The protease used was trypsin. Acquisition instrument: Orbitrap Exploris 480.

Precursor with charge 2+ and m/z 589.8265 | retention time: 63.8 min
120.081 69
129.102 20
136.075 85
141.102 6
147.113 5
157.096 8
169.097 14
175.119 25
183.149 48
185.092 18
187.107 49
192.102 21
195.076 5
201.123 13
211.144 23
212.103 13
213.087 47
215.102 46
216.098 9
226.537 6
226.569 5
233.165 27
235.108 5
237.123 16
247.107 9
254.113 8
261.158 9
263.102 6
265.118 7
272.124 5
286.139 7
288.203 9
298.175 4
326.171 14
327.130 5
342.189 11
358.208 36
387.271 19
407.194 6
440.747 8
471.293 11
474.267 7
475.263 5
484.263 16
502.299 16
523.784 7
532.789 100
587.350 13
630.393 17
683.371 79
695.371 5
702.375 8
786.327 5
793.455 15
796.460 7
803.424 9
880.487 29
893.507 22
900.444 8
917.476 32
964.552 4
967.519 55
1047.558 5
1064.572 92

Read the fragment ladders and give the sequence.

The precursor ion at m/z 589.8265 carries charge 2+, so its neutral mass is 1177.638 Da.

In the y series, reading runs from the C-terminus and begins at water plus a proton (19.018):
y1 147.113: +128.095 = K
y ion 261.158: +114.045 = perhaps N, or G + G
y ion 358.208: +97.050 = P
y ion 471.293: +113.085 = L/I
y ion 683.371: +212.078 = a gap consistent with D + P
y ion 796.460: +113.089 = L/I
y ion 893.507: +97.047 = P
y ion 964.552: +71.045 = A
MH+ - last y ion: 214.09 = a gap consistent with D + V

b ions, from the N-terminus, starting at a proton (1.007):
b2 215.102: +214.095 = a gap consistent with D + V
b3 286.139: +71.037 = A

Sequence with mass gaps: <gap 214.095>APL<gap 212.078>LP<gap 114.045>K. Read L as L or I.

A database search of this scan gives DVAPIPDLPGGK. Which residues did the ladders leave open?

214.095 = DV (calculated 214.095)
212.078 = PD (calculated 212.080)
114.045 = GG (calculated 114.043)
Total: 1177.634 Da calculated, 1177.638 Da from the precursor.

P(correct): 99%
Labelled peaks: 147.113 -> y1 | 261.158 -> y3 | 358.208 -> y4 | 471.293 -> y5 | 683.371 -> y7 | 342.189 -> y7++ | 796.460 -> y8 | 893.507 -> y9 | 964.552 -> y10 | 215.102 -> b2 | 286.139 -> b3 | 129.102 -> y1-H2O | 474.267 -> y10-NH3++ | 803.424 -> b8-H2O | 187.107 -> a2 | 212.103 -> int. PGG | 326.171 -> int. IPD